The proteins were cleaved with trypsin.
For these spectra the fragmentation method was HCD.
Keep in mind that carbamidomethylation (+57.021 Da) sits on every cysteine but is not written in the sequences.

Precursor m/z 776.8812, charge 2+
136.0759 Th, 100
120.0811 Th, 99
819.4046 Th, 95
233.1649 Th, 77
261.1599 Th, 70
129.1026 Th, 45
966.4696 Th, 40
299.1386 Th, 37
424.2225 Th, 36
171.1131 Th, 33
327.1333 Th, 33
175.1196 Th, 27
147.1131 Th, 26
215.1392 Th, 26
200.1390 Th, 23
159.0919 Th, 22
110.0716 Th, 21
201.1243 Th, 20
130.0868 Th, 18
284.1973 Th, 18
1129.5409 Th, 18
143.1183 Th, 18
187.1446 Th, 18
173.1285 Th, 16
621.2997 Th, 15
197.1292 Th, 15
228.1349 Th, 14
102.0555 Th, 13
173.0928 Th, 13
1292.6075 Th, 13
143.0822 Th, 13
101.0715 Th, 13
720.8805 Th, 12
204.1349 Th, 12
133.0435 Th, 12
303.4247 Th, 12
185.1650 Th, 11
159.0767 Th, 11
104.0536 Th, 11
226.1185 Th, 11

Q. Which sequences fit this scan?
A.
* FIYYFPTSGGCIK (confidence 99%)

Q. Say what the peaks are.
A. F immonium 120.0811 | y1-18 129.1026 | y1-17 130.0868 | C(cam) immonium 133.0435 | Y immonium 136.0759 | y1 147.1131 | a2 233.1649 | b2 261.1599 | internal YY-28 299.1386 | internal YY 327.1333 | b3 424.2225 | y6 621.2997 | y8 819.4046 | y9 966.4696 | y10 1129.5409 | y11 1292.6075